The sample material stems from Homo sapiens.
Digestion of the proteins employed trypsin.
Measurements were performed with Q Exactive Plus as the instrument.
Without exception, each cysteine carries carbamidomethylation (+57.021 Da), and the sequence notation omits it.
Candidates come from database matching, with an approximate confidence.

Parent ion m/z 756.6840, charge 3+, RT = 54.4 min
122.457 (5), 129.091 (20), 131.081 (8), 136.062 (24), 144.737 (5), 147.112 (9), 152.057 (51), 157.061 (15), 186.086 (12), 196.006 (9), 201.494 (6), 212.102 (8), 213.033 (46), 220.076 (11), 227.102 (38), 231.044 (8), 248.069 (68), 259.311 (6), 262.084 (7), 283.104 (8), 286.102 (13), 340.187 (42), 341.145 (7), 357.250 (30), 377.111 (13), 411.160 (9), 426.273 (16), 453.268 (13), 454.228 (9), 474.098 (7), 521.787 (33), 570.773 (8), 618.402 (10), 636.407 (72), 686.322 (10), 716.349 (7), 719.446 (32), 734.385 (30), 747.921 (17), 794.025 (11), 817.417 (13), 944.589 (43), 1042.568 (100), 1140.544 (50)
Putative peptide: SCEGQNPELLPKT(+79.97)PIS(+79.97)PLK
Estimated confidence: almost certain, 99%
PTMs: phosphorylation on T13 and phosphorylation on S16
Elemental formula: C92H156N24O36P2S
Calculated mass: 2267.0310 Da
Precursor error: -0.4 ppm
Share of listed intensity explained: 62%
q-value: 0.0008
Source protein: Anillin (ANLN, Q9NQW6)
Position in protein: 308-326
Organism: Homo sapiens
Neutral mass: 2267.030 Da
Residues whose order the peaks leave open: S1-C2, G4-L10, P11-T13, P14-S16, P17-L18
Peaks accounted for: 1042.568 = y9-H3PO4+ | 636.407 = y6-H3PO4+ | 248.069 = b2+ | 1140.544 = y9+ | 340.187 = int. PEL | 227.102 = int. PE | 521.787 = y9-H3PO4++ | 357.250 = y3+ | 734.385 = y6+ | 747.921 = y13-H3PO4++ | 426.273 = y4-H3PO4+ | 817.417 = y7-H3PO4+ | 453.268 = int. PELL | 377.111 = b3+ | 186.086 = int. GQ | 220.076 = a2+ | 147.112 = y1+ | 454.228 = int. NPEL | 570.773 = y9++ | 212.102 = int. NP | 341.145 = int. NPE